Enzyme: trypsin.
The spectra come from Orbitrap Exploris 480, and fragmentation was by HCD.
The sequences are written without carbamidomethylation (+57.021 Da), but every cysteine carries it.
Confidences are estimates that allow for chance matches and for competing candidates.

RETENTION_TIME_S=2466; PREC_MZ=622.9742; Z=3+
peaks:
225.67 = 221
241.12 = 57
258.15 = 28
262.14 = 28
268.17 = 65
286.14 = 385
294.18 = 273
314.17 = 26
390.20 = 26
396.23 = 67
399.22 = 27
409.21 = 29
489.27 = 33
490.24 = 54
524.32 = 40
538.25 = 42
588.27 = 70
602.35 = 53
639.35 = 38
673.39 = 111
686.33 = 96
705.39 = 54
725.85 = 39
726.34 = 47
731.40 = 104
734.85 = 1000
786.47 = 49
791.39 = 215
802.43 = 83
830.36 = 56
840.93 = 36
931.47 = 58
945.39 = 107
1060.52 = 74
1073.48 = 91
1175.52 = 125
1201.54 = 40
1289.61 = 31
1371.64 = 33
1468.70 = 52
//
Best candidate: DAVIPGLQKDYEEDFK
ID confidence: 0.50
Other possibilities: DAVIPGIQKDYEEDFK - 0.50
Mass alone cannot separate the I and L versions.
Explained peaks (first sequence): a3 at 258.15; IPG internal at 268.17; b3 at 286.14; y2 at 294.18; PGLQ internal at 396.23; b4 at 399.22; y3 at 409.21; PGLQK internal at 524.32; y4 at 538.25; PGLQKD internal at 639.35; y11++ at 686.33; y12-H2O++ at 725.85; y12-NH3++ at 726.34; y12++ at 734.85; y13++ at 791.39; y6 at 830.36; y14++ at 840.93; y7 at 945.39; y8 at 1073.48; y9 at 1201.54; y11 at 1371.64; y12 at 1468.70